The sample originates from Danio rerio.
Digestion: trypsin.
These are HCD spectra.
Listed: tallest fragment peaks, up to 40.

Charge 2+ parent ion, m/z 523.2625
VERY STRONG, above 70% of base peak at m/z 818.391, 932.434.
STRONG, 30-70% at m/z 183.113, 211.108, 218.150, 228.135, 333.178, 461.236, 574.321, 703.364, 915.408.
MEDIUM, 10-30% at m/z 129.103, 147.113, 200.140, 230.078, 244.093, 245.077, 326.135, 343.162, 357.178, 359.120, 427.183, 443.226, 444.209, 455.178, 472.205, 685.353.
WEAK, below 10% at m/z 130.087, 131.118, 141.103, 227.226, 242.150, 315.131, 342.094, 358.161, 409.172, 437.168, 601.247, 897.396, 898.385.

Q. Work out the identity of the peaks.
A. y1 +K = 147.113, y2 +A = 218.150, y3 +D = 333.178, y4 +Q = 461.236, y5 +L = 574.321, y6 +E = 703.364, y7 +D = 818.391, y8 +N = 932.434, b2 +LN = 228.135, b3 +D = 343.162, b4 +E = 472.205, y1-H2O = 129.103, y1-NH3 = 130.087, y4-H2O = 443.226, y4-NH3 = 444.209, y6-H2O = 685.353, y8-NH3 = 915.408, b2-NH3 = 211.108, b3-NH3 = 326.135, b4-NH3 = 455.178, a2 = 200.140, int(ND) = 230.078, int(LQ) = 242.150, int(QD) = 244.093, int(DE) = 245.077, int(QDA) = 315.131, int(LQD) = 357.178, int(DEL) = 358.161, int(NDE) = 359.120

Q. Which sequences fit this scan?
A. LNDELQDAK (firm)

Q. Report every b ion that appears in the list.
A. b2, b3 and b4.

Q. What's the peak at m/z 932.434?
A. Ion y8 is the peak at m/z 932.434: the last 8 residues (NDELQDAK), charge 1+.

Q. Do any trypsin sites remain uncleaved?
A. None.